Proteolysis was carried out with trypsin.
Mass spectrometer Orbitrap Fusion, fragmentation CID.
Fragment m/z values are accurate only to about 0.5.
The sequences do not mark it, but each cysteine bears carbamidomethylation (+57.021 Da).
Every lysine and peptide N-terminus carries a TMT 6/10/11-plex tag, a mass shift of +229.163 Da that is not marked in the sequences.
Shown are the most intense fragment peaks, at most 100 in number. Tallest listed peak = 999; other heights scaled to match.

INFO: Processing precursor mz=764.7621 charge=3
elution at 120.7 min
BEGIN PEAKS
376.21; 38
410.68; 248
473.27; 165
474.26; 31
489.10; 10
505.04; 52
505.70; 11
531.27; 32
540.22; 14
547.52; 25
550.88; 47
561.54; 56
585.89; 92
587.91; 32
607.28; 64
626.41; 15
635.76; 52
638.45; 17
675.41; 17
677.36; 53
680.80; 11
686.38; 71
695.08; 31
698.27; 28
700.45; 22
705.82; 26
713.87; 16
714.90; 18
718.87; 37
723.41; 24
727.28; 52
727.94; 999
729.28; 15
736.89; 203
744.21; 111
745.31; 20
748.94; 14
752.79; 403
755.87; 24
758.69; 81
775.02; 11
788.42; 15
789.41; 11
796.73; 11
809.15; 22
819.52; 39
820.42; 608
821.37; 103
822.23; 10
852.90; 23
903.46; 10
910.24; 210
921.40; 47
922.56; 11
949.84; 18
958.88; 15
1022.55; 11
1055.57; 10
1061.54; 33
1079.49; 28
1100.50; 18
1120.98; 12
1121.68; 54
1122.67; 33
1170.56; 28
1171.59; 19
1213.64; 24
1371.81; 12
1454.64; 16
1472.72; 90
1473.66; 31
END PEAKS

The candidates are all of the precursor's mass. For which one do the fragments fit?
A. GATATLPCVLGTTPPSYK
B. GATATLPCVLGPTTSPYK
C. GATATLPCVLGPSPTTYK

A fits best.

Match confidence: 99%
Fragment assignments: 727.94 [b13-H2O(2+)], 820.42 [y5], 410.68 [y5(2+)], 736.89 [b13(2+)], 744.21 [b6], 821.37 [y5 isotope], 1472.72 [b13], 758.69 [precursor-H2O(3+)], 686.38 [b12(2+)], 607.28 [b10(2+)], 677.36 [b12-H2O(2+)], 635.76 [b11(2+)], 550.88 [b9(2+)], 921.40 [y6], 376.21 [y1], 1061.54 [y8-H2O], 587.91 [y9-H2O(2+)], 1473.66 [b13 isotope], 1079.49 [y8], 723.41 [y4], 1213.64 [b10], 745.31 [b6 isotope], 1100.50 [b9], 922.56 [y6 isotope]